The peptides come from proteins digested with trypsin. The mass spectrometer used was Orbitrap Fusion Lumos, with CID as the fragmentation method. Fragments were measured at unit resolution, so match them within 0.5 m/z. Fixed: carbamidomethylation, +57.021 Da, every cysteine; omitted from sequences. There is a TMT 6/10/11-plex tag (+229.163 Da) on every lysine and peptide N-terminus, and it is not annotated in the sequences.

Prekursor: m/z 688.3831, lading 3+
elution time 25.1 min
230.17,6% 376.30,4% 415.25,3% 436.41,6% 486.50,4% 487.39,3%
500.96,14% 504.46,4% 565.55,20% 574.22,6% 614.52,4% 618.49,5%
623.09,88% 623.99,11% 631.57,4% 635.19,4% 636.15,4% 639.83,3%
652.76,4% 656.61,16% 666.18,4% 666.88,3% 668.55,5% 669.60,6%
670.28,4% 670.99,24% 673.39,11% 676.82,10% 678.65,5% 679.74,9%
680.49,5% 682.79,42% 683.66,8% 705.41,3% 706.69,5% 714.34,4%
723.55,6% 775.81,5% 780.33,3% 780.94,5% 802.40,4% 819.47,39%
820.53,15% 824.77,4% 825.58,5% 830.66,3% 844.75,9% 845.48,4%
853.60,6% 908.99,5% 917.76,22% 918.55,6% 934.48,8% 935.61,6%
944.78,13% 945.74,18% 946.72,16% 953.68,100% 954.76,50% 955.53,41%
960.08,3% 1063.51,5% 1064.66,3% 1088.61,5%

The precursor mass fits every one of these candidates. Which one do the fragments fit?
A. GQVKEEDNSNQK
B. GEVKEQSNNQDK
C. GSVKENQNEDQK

A, i.e. GQVKEEDNSNQK. b and y ions that find a matching peak: 18 for A, 8 for B and 7 for C.

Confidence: near certain
Fragment matches:
376.30	y1
415.25	b2
500.96	b5²⁺
504.46	y2
565.55	b6²⁺
618.49	y3
623.09	b7²⁺
670.99	b8-H2O²⁺
679.74	b8²⁺
682.79	prec-H2O³⁺
705.41	y4
723.55	b9²⁺
802.40	y5-NH3
819.47	y5
820.53	y5 iso1
844.75	b11²⁺
853.60	b4-H2O
934.48	y6
1063.51	y7
1064.66	y7 iso1